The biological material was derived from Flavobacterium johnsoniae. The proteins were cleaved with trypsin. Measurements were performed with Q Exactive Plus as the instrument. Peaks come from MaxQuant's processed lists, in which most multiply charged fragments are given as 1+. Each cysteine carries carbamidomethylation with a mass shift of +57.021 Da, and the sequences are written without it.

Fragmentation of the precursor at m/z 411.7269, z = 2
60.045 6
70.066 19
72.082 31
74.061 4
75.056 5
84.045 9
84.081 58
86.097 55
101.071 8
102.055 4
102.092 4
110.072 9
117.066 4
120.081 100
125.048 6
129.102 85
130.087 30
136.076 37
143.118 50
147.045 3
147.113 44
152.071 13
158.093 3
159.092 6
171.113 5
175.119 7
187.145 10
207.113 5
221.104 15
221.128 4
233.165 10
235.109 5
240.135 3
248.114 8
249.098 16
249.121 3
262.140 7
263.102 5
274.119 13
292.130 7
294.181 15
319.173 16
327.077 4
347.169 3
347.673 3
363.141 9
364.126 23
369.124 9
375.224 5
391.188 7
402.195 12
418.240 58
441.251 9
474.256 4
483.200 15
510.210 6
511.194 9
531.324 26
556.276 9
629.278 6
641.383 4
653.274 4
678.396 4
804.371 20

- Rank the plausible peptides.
  GSFIVSGR (high)

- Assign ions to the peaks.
  60.045,immonium S
72.082,immonium V
86.097,immonium L/I
117.066,a2
120.081,immonium F
158.093,y1-NH3
175.119,y1
274.119,b3-H2O
292.130,b3
319.173,y3
418.240,y4
531.324,y5
678.396,y6

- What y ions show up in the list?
  y1, y3, y4, y5 and y6.

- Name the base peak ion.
  m/z 120.081 is due to immonium F, that is, the immonium ion of phenylalanine.